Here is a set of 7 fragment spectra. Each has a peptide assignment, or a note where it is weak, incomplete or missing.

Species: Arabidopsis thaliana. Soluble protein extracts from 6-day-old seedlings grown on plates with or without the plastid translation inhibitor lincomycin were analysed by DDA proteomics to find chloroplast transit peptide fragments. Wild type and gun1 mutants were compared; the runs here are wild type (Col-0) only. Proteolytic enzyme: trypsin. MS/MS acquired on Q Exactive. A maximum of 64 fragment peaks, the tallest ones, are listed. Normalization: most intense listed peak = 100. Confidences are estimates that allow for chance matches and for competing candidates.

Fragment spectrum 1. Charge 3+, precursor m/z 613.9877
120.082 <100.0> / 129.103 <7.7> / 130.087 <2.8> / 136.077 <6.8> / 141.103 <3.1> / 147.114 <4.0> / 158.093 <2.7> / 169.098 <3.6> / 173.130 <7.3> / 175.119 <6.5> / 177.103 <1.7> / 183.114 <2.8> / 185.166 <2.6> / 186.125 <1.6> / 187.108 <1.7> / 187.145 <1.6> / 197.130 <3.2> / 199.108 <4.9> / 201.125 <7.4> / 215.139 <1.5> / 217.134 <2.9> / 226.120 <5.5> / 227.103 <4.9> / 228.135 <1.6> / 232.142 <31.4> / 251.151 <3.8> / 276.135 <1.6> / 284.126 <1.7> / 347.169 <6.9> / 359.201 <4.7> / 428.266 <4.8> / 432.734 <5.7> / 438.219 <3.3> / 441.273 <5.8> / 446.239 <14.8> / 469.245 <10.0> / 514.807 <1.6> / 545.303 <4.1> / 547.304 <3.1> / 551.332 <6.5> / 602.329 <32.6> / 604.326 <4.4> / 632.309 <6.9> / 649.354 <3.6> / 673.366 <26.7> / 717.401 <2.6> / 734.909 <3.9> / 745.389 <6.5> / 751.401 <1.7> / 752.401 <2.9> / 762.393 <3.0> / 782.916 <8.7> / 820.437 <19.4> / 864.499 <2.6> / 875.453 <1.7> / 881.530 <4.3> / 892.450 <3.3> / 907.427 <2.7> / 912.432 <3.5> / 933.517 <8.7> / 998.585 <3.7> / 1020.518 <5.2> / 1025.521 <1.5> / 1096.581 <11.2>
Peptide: AGFPEGK[+57.0215]YLFAGVVDGR [moderate, 65%] or AGFPE[+57.0215]GKYLFAGVVDGR [very low, 10%]
Positional isomers that this scan does not fully resolve.
Fragment ions for the leading candidate: 120.08: Imm-F | 136.08: Imm-Y | 158.09: y1-17 | 175.12: y1 | 199.11: internal PE-28 | 227.10: internal PE | 228.14: internal AGV | 232.14: y2 | 276.14: b3 | 284.13: internal PEG | 347.17: y3 | 446.24: y4 | 469.25: internal PEGK[+57.0215] | 545.30: y5 | 602.33: y6 | 632.31: internal PEGK[+57.0215]Y | 673.37: y7 | 745.39: internal PEGK[+57.0215]YL | 782.92: y14^2+ | 820.44: y8 | 907.43: b8 | 933.52: y9 | 1020.52: b9 | 1096.58: y10

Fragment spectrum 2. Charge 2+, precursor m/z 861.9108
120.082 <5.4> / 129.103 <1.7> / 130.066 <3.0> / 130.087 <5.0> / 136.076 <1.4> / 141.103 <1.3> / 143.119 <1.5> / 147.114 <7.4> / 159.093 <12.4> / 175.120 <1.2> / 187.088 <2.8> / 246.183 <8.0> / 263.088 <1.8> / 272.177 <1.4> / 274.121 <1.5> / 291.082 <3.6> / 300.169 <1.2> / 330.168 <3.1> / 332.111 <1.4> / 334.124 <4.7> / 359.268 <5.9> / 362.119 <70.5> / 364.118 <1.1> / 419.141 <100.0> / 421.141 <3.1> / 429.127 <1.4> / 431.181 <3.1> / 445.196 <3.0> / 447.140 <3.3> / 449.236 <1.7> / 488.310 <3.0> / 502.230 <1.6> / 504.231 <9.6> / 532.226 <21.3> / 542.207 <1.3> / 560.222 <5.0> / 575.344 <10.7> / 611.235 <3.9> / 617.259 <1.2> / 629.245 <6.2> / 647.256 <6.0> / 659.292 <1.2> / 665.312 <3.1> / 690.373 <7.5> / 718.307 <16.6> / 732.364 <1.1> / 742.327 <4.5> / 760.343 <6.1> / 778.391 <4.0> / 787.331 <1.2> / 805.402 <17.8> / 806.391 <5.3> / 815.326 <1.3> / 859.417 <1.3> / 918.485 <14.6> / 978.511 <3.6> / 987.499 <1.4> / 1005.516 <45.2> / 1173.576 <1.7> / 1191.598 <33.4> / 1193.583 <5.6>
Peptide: C[+39.9949]FAGLWSLDDSEIVK [moderate, 75%]
Fragment ions: 120.08: Imm-F | 129.10: y1-18 | 130.09: y1-17 | 147.11: y1 | 159.09: Imm-W | 246.18: y2 | 263.09: a2 | 274.12: internal WS | 291.08: b2 | 330.17: internal SEI | 332.11: internal DSE | 334.12: a3 | 359.27: y3 | 362.12: b3 | 419.14: b4 | 431.18: internal SLDD | 445.20: internal DSEI | 447.14: internal DDSE | 488.31: y4 | 502.23: internal WSLD | 504.23: a5 | 532.23: b5 | 575.34: y5 | 690.37: y6 | 718.31: b6 | 787.33: b7-18 | 805.40: y7 | 918.49: y8 | 987.50: y9-18 | 1005.52: y9 | 1191.60: y10

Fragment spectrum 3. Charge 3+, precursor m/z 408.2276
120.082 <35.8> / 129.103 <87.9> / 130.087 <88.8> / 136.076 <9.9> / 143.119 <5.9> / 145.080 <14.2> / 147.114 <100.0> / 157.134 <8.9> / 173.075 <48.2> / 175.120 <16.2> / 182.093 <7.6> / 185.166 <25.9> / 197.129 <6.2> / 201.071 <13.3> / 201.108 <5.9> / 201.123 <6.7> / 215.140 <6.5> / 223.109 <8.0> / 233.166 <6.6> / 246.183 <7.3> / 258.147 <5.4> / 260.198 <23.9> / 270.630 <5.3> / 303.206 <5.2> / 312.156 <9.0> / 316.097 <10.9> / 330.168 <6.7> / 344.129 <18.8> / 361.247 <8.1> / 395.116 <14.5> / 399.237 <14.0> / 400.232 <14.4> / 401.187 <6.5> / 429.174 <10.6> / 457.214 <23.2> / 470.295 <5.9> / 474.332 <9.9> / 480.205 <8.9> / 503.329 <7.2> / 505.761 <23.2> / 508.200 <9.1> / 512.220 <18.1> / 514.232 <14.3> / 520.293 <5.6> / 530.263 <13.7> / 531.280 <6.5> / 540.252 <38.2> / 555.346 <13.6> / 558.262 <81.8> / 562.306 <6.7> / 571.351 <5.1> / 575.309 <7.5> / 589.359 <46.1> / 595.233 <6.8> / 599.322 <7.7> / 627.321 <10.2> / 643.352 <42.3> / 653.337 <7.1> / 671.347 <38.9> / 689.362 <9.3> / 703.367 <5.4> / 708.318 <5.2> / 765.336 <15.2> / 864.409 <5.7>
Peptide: VIC[+57.0215]D[-18.0106]HLSLGVK [moderate, 75%] or VIC[+57.0215]DHLS[-18.0106]LGVK [very low, 10%]
Positional isomers that this scan does not fully resolve.
Fragment ions for the leading candidate: 129.10: y1-18 | 130.09: y1-17 | 147.11: y1 | 185.17: a2 | 246.18: y2 | 258.15: internal SLG | 303.21: y3 | 395.12: internal C[+57.0215]D[-18.0106]H | 503.33: y5 | 505.76: y9^2+ | 508.20: internal IC[+57.0215]D[-18.0106]H | 562.31: y10^2+

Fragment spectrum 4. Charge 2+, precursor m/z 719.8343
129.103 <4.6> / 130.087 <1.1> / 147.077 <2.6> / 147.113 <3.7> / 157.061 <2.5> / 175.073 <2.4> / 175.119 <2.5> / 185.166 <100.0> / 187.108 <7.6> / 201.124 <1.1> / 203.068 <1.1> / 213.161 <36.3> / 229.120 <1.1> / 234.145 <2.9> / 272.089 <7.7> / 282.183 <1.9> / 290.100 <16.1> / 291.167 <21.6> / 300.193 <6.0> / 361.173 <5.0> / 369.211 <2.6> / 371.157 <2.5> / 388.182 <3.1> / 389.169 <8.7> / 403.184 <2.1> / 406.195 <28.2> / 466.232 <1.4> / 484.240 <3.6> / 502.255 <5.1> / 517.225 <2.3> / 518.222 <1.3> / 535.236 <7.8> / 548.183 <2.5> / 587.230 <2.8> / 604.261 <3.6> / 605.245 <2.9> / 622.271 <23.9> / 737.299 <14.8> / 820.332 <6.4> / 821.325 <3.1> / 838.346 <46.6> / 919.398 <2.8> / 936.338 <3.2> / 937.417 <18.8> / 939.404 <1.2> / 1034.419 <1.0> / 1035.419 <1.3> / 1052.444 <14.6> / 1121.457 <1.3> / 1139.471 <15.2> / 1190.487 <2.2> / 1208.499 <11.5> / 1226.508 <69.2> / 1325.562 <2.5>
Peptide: LVSSDVTDSEN[+0.9840]GSK [very high, 99%]
PTMs: deamidation on N11
Calculated monoisotopic mass: 1437.6471 Da
Bond coverage: 13 of 13
Fragment ions: 129.10: y1-18 | 130.09: y1-17 | 147.08: internal SS-28 | 147.11: y1 | 157.06: internal SS-18 | 175.07: internal SS | 185.17: a2 | 187.11: internal VS | 201.12: internal VT | 203.07: internal SD | 213.16: b2 | 234.15: y2 | 272.09: internal SSD-18 | 282.18: b3-18 | 290.10: internal SSD | 291.17: y3 | 300.19: b3 | 369.21: b4-18 | 388.18: y4-18 | 389.17: y4-17 | 403.18: internal SDVT | 406.20: y4 | 484.24: b5-18 | 502.26: b5 | 517.23: y5-18 | 535.24: y5 | 604.26: y6-18 | 605.25: y6-17 | 622.27: y6 | 737.30: y7 | 820.33: y8-18 | 821.33: y8-17 | 838.35: y8 | 919.40: y9-18 | 937.42: y9 | 1035.42: y10-17 | 1052.44: y10 | 1121.46: y11-18 | 1139.47: y11 | 1208.50: y12-18 | 1226.51: y12 | 1325.56: y13

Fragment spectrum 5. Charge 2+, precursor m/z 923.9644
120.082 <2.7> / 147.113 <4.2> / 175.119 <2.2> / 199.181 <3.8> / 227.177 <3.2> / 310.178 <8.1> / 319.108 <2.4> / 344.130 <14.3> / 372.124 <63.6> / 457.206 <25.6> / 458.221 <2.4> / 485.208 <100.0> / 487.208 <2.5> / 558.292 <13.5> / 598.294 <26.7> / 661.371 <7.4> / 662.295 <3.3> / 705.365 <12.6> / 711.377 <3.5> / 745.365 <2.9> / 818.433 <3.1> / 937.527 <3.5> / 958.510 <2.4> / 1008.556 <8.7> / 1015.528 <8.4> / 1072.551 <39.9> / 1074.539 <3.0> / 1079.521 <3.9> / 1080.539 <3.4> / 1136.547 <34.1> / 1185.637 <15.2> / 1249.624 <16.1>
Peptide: C[+39.9949]DILLLGGGM[+15.9949]IFTFYK [moderate, 70%]
Fragment ions: 120.08: Imm-F | 147.11: y1 | 199.18: internal IL-28 | 227.18: internal IL | 310.18: y2 | 319.11: internal GGGM[+15.9949] | 344.13: a3 | 372.12: b3 | 485.21: b4 | 558.29: y4 | 598.29: b5 | 705.37: y5 | 711.38: b6 | 818.43: y6 | 958.51: y8-64 | 1015.53: y9-64 | 1072.55: y10-64 | 1079.52: y9 | 1136.55: y10 | 1185.64: y11-64 | 1249.62: y11

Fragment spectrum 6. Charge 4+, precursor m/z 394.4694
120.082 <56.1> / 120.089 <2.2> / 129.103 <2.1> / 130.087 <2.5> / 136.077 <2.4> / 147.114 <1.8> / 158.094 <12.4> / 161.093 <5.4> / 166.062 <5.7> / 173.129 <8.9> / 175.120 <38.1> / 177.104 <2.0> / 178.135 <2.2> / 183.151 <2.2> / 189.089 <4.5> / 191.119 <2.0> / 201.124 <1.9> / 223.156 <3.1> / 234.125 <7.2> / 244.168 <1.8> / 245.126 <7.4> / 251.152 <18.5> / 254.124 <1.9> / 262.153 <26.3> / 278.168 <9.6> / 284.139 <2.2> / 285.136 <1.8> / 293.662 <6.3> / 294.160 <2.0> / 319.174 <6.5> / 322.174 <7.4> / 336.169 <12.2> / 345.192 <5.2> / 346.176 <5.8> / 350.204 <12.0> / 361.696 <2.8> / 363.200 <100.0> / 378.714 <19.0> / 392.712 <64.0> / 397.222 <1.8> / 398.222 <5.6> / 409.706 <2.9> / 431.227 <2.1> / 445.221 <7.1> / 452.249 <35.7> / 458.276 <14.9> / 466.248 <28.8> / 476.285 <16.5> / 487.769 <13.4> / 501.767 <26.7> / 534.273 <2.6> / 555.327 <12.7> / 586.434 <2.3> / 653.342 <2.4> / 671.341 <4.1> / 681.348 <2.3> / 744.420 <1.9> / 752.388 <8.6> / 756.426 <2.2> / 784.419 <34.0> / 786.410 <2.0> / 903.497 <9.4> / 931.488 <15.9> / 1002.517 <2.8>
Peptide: no reliable match

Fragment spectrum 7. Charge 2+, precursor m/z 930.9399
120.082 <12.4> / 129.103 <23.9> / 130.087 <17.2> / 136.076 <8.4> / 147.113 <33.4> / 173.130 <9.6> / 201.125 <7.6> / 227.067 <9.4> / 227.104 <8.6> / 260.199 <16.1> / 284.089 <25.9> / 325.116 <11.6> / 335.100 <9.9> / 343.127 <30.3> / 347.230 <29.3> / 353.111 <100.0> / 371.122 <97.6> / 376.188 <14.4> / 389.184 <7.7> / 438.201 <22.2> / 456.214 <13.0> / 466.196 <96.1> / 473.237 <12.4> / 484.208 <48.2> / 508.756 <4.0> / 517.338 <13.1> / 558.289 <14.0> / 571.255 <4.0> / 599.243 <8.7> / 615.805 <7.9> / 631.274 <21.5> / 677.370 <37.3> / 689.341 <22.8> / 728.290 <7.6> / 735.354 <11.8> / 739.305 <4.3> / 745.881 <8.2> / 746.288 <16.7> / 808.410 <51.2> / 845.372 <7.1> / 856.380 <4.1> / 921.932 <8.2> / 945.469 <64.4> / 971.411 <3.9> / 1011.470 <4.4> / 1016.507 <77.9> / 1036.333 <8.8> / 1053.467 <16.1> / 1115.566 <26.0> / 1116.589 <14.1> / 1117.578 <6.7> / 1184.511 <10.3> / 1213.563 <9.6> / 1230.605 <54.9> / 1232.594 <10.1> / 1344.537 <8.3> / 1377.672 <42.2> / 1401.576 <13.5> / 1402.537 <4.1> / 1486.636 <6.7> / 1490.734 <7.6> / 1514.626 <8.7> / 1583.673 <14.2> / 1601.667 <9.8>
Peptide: EN[-17.0265]GSLFDVAHMC[+57.0215]GLSLK [moderate, 70%]
Fragment ions: 120.08: Imm-F | 129.10: y1-18 | 130.09: y1-17 | 147.11: y1 | 173.13: internal SL-28 | 201.13: internal SL | 227.07: b2 | 260.20: y2 | 284.09: b3 | 343.13: a4 | 347.23: y3 | 353.11: b4-18 | 371.12: b4 | 376.19: internal LFD | 456.21: a5 | 466.20: b5-18 | 473.24: y8^2+ | 484.21: b5 | 508.76: y9^2+ | 517.34: y5 | 558.29: y10^2+ | 615.81: y11^2+ | 631.27: b6 | 677.37: y6 | 689.34: y12^2+ | 728.29: b7-18 | 745.88: y13^2+ | 808.41: y7 | 845.37: b8 | 921.93: p-18^2+ | 945.47: y8 | 1016.51: y9 | 1053.47: b10 | 1115.57: y10 | 1184.51: b11 | 1213.56: y11-17 | 1230.61: y11 | 1344.54: b12 | 1377.67: y12 | 1401.58: b13 | 1583.67: b15-18 | 1601.67: b15